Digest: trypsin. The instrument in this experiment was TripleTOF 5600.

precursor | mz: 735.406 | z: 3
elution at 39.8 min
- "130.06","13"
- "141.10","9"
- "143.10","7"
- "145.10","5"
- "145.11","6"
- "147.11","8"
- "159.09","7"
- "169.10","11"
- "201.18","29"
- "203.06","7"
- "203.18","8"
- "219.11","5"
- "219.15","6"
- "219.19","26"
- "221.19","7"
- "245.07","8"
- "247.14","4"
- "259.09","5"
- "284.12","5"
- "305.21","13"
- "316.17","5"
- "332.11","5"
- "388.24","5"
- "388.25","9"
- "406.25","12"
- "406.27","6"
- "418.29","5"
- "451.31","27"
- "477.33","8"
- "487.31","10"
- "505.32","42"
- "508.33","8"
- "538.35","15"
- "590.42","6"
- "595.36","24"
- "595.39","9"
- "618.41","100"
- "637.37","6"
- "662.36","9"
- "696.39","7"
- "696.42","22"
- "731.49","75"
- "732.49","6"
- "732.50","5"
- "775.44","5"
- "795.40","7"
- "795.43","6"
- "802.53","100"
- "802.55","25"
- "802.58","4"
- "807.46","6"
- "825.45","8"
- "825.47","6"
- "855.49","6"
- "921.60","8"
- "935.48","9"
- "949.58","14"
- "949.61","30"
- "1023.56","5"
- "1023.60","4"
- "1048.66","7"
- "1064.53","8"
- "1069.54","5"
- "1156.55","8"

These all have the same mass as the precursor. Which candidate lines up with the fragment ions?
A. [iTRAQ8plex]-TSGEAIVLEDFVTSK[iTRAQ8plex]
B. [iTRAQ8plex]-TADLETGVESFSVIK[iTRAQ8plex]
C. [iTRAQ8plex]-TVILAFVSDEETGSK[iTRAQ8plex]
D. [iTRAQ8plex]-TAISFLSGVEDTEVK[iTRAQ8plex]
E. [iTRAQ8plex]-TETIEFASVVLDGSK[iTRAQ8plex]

Candidate C, [iTRAQ8plex]-TVILAFVSDEETGSK[iTRAQ8plex].

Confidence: almost certain
Peak annotations: b5 = 802.53; b3 = 618.41; b4 = 731.49; b2 = 505.32; b6 = 949.61; y1 = 451.31; y3 = 595.36; y4 = 696.42; y2 = 538.35; tag ion = 305.21; b1 = 406.25; b2-H2O = 487.31; int. DE = 245.07; y8 = 1156.55; a6 = 921.60; y5 = 825.45; a2 = 477.33; b7 = 1048.66; int. SD = 203.06; int. FV-CO = 219.15; a3 = 590.42; int. SDE = 332.11; int. AF = 219.11; int. EE = 259.09; y7 = 1069.54; int. FV = 247.14